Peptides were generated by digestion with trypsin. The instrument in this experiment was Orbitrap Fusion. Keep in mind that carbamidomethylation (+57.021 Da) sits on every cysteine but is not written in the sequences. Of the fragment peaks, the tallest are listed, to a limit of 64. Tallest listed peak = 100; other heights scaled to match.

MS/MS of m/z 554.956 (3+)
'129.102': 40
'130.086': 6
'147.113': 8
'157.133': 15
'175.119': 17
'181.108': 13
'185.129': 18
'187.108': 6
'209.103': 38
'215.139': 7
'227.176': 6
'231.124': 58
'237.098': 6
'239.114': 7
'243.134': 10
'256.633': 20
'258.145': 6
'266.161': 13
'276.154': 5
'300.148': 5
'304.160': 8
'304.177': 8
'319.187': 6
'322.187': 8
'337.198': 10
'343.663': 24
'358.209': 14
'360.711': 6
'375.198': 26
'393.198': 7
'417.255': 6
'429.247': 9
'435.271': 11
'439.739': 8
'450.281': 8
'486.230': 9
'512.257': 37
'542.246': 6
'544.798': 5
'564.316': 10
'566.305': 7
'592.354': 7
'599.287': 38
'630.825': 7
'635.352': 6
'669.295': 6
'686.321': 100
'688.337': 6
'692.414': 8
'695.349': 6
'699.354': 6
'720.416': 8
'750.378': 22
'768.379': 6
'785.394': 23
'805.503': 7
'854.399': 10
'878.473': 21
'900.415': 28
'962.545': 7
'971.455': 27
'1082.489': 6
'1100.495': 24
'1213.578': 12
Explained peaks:
mz,ion
175.119,y1 +R
304.160,y2 +E
375.198,y3 +A
512.257,y4 +H
256.633,y4(2+)
599.287,y5 +S
300.148,y5(2+)
686.321,y6 +S
343.663,y6(2+)
785.394,y7 +V
393.198,y7(2+)
900.415,y8 +D
971.455,y9 +A
486.230,y9(2+)
1100.495,y10 +E
1213.578,y11 +L
699.354,y13(2+) +AL
266.161,b2 +KH
337.198,b3 +A
450.281,b4 +L
692.414,b6 +LE
878.473,b8 +AD
439.739,b8(2+)
669.295,y6-NH3
1082.489,y10-H2O
319.187,b3-H2O
157.133,int. AL-CO
181.108,int. HA-CO
185.129,int. AL
187.108,int. VS
209.103,int. HA
215.139,int. LE-CO
227.176,int. LL
243.134,int. LE
322.187,int. HAL
435.271,int. HALL
Sequences that fit:
  KHALLEADVSSHAER 99%
Monoisotopic mass: 1661.8485 Da
Cleavages seen: 13 of 14
Order not fixed by the main ion series: K1-H2